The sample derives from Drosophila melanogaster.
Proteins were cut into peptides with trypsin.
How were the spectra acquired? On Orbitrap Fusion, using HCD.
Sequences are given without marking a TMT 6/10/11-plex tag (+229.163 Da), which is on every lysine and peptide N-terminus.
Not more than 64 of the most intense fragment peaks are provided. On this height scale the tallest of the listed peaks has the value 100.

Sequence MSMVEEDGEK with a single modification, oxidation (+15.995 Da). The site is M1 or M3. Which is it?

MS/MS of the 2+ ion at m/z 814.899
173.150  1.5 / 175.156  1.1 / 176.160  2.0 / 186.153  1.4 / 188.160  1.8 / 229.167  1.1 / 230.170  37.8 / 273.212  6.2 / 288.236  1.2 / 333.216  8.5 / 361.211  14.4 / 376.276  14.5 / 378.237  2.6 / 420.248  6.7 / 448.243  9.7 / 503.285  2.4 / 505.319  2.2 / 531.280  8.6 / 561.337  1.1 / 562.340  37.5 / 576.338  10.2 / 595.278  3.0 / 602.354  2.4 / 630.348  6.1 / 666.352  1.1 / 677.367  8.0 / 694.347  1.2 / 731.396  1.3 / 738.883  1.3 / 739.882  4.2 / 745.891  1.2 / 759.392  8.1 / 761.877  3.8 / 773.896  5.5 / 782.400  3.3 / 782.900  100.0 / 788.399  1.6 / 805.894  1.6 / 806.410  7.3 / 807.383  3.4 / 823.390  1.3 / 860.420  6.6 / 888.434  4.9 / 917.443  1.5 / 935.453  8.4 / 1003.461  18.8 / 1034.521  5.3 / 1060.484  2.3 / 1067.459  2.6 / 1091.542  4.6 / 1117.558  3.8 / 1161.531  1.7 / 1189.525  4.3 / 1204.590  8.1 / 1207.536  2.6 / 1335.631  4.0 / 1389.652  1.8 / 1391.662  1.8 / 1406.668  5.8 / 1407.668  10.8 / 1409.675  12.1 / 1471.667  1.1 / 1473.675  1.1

The evidence from b1 at 361.211 and b2 at 448.243 fits M3 and not M1. The modification sits at M3, so the peptide is MSM[Oxidation]VEEDGEK.

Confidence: very strong, 99%
Ions assigned:
- prec-CH4SO 2+, 782.900
- whole tag, 230.170
- y3, 562.340
- b7-CH4SO, 1003.461
- y1, 376.276
- b1, 361.211
- b2, 448.243
- b3-CH4SO, 531.280
- a1, 333.216
- y6, 935.453
- y9-CH4SO, 1204.590
- b5-CH4SO, 759.392
- y4, 677.367
- y5, 806.410
- a2, 420.248
- b4-CH4SO, 630.348
- y7, 1034.521
- b6-CH4SO, 888.434
- b9-CH4SO, 1189.525
- y8-CH4SO, 1117.558
- b3, 595.278
- b7, 1067.459
- b8-CH4SO, 1060.484
- y2, 505.319
- prec-H2O 2+, 805.894
- y5-H2O, 788.399
- y6-H2O, 917.443
- b5, 823.390
- b4, 694.347
- a4, 666.352